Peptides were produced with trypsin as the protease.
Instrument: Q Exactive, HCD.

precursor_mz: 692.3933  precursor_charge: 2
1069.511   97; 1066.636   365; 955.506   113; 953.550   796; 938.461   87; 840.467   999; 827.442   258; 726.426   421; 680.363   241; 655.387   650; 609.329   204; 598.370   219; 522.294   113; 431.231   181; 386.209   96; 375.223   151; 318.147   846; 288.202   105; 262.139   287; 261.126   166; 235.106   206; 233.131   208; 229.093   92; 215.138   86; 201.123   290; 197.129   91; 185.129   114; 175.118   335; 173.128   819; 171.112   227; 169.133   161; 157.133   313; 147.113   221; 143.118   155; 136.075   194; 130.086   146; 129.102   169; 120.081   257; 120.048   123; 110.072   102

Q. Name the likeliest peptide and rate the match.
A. GLM[Oxidation]ILNAGPNVIR - near certain

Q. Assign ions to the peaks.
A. y1 = 175.118, y2 = 288.202, y5 = 598.370, y6 = 655.387, y7 = 726.426, y8 = 840.467, y9 = 953.550, y10 = 1066.636, b2 = 171.112, b3 = 318.147, b4 = 431.231, a2 = 143.118, internal LM[Oxidation]-CO = 233.131, internal LM[Oxidation] = 261.126

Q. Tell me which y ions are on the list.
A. y1, y2, y5, y6, y7, y8, y9 and y10.